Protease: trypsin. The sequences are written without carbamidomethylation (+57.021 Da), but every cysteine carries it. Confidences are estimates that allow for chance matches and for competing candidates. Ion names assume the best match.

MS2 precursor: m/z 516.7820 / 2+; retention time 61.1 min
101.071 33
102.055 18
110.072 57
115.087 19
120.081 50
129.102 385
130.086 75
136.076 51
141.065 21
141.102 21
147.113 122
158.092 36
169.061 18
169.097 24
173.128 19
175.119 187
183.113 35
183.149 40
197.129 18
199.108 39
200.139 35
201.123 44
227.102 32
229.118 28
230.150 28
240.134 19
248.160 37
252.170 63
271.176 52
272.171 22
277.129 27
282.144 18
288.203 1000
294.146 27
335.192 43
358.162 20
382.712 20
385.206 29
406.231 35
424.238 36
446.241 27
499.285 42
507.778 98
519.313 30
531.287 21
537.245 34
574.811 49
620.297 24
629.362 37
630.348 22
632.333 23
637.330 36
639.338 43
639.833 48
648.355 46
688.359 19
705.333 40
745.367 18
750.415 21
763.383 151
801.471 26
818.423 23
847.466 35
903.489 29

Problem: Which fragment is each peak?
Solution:
y1 147.113
y2 248.160
y3 335.192
y4 406.231
y5 519.313
y6 648.355
y7 763.383
y8(2+) 446.241
b3 385.206
y1-H2O 129.102
y1-NH3 130.086
y2-H2O 230.150
y6-H2O 630.348
y7-H2O 745.367
b2-H2O 252.170
precursor-H2O(2+) 507.778
internal-DEL 358.162
imm(E) 102.055

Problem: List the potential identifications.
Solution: (+27.99)-LKDELASTK
Certainty: high
Other possibilities: n/a

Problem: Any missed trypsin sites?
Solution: Missed cleavage count: 1; located after K2.

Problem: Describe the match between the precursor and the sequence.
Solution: The calculated m/z equals 516.7822; accordingly, the error equals -0.4 ppm.

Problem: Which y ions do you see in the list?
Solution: y1, y2, y3, y4, y5, y6, y7 and y8.